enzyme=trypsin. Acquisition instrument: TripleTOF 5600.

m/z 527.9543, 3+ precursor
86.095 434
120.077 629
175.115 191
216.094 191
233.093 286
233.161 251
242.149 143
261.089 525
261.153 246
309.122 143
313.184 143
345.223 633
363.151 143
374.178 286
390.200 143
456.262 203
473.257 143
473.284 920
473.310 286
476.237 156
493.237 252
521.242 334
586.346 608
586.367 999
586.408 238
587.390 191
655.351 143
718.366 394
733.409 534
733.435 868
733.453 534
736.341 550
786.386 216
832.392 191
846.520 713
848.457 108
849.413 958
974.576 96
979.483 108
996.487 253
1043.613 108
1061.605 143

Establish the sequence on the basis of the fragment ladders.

The precursor appears at m/z 527.9543 with charge 3+; its neutral mass is 1580.841 Da.

y ladder, read from the C-terminal end, beginning with water plus a proton (19.018):
y ion 345.223: +326.205 = an unassigned stretch
y ion 473.284: +128.061 = Q
y ion 586.367: +113.083 = L/I
y ion 733.435: +147.068 = F
y ion 846.520: +113.085 = L/I
y ion 974.576: +128.056 = Q
y ion 1061.605: +87.029 = S
Gap from the last y ion to MH+: 520.24 = an unassigned stretch

b series | from N-terminus | start H+ (1.007):
b2 261.089: +260.082 = possibly E + M (order not shown)
b3 374.178: +113.089 = L/I
b4 521.242: +147.064 = F
b6 736.341: +215.099 = possibly N + T, or Q + S (order not shown)
b7 849.413: +113.072 = L/I
b8 996.487: +147.074 = F

So far the sequence reads [260.082]LFSQLFLQ[326.205], with masses in place of the unread parts. I and L are not distinguished.

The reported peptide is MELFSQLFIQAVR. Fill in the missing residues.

- ME: calculated 260.083, observed 260.082
- AVR: calculated 326.207, observed 326.205
Peptide mass: 1580.838 Da (calculated).

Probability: 99%
Peak assignments: 86.10 (Imm-L/I), 233.09 (a2+), 242.15 (int(QL)), 261.09 (b2+), 313.18 (int(IQA)), 345.22 (y3+), 374.18 (b3+), 390.20 (int(ELF)), 456.26 (y4-NH3+), 473.28 (y4+), 521.24 (b4+), 586.37 (y5+), 733.44 (y6+), 736.34 (b6+), 832.39 (b7-NH3+), 846.52 (y7+), 849.41 (b7+), 974.58 (y8+), 996.49 (b8+), 1043.61 (y9-H2O+), 1061.61 (y9+)